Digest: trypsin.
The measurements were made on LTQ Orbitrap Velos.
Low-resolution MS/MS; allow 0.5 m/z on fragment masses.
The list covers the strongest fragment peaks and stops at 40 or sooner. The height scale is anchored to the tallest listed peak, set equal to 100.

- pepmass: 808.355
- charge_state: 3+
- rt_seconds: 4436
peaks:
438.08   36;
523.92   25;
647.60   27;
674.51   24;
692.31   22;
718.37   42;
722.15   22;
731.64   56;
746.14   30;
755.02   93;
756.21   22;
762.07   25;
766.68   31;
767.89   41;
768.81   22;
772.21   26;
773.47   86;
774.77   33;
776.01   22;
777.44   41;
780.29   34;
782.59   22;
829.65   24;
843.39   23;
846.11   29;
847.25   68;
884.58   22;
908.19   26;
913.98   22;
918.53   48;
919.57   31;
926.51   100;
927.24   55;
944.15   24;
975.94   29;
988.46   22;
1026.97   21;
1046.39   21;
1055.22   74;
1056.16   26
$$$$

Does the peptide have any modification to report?
Yes (carbamidomethylation on C6 and carbamidomethylation on C19).

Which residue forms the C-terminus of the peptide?
Arginine, i.e. R.

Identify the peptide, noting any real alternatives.
QWGTVC[+57.0215]DDNWDKAEANVVC[+57.0215]R (confident)

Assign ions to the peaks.
523.92 y(9)++, 674.51 y(11)++, 718.37 y(6)+, 731.64 y(12)++, 847.25 b(7)+ or y(7)+, 918.53 y(8)+, 919.57 y(8)+ isotope, 926.51 y(15)++, 975.94 y(16)++, 1055.22 y(18)++

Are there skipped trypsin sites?
1; cleavage was missed after K12.

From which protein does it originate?
Soluble scavenger receptor cysteine-rich domain-containing protein SSC5D (CD163L, A0A8V0XR98), residues 497 to 516; number of other genes with the same peptide: 2.

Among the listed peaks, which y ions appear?
y6, y8, y9, y11, y12, y15, y16 and y18.